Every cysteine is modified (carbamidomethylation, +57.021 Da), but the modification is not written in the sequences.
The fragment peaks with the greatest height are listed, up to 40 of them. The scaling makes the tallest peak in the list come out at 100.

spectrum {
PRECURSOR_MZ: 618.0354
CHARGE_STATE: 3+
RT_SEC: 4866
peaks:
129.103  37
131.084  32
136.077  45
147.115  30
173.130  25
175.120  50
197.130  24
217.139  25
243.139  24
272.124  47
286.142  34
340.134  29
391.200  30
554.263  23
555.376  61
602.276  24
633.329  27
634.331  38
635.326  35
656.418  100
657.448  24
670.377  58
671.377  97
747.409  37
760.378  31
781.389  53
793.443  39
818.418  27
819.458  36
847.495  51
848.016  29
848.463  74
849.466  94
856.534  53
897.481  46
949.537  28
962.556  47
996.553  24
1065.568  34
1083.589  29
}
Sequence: SADALRPSVVSITGPLIR
Probability correct: 90%
Chemical formula: C81H142N24O25
Calculated mass: 1851.0578 Da
Precursor mass error: +14.3 ppm
Share of listed intensity explained: 34%
From protein: Stalled ribosome sensor GCN1 (GCN1, Q92616)
Residues: 2295-2312
Species: Homo sapiens
Order not fixed by the main ion series: S1-A2, D3-V9, G14-I17
Peaks accounted for:
656.42	y6
555.38	y5
856.53	y8
781.39	b8-NH3
847.50	y16++
175.12	y1
897.48	b9
1065.57	b11-H2O
131.08	a2
391.20	b8-NH3++
1083.59	b11
996.55	b10

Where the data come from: Sample organism: Homo sapiens. Sample details: strain: HK-2; material: cells. The digest was prepared with trypsin. Acquisition details: instrument Q Exactive, fragmentation HCD.